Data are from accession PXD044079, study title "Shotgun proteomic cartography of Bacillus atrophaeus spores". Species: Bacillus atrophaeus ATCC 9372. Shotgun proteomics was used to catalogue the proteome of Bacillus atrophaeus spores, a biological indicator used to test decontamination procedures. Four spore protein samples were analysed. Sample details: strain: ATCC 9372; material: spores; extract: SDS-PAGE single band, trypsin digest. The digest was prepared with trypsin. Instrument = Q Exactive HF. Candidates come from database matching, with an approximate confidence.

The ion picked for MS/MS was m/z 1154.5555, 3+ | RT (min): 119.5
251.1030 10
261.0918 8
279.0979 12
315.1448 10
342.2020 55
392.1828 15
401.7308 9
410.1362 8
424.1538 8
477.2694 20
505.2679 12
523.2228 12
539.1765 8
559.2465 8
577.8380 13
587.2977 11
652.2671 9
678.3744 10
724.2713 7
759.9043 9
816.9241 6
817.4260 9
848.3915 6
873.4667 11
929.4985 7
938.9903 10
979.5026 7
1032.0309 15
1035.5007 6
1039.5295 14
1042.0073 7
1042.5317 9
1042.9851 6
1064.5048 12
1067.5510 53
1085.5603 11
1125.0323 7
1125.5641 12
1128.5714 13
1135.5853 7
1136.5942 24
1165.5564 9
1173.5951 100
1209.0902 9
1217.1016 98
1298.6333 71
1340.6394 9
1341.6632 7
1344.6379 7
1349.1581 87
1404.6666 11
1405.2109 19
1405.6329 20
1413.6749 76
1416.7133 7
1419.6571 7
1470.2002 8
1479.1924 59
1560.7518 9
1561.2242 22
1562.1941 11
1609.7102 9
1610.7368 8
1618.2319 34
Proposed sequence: ILDYMETYSPDAWMLNYSNPAAIVAEATRR [99%]
Modifications: none
Chemical formula: C154H233N39O48S2
Calculated monoisotopic mass: 3460.6432 Da
Matched intensity: 74%
Bond coverage: 17 of 29
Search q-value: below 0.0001
Protein match: 6-phospho-alpha-glucosidase (BATR1942_01695, A0ABN3Z6S0)
Precursor neutral mass: 3460.645 Da
Order taken from the database: P10-D11, S18-N19, P20-I23, V24-R30
Explained peaks: 251.1030 internal YS; 261.0918 internal ME; 279.0979 internal DY; 342.2020 b3+; 392.1828 internal LDY; 401.7308 y7++; 410.1362 internal DYM; 424.1538 internal YME; 477.2694 a4+; 505.2679 b4+; 523.2228 internal LDYM; 539.1765 internal DYME; 577.8380 y11++; 678.3744 y13++; 759.9043 y14++; 816.9241 y15++; 817.4260 y15++ iso1; 848.3915 b7-H2O+; 873.4667 y16++; 938.9903 y17++; 1032.0309 y18++; 1067.5510 y19++; 1173.5951 y21++; 1217.1016 y22++; 1298.6333 y23++; 1340.6394 y24-NH3++; 1349.1581 y24++; 1404.6666 y25-H2O++; 1413.6749 y25++; 1470.2002 y26-H2O++; 1479.1924 y26++; 1560.7518 y27++; 1609.7102 y28-NH3++; 1618.2319 y28++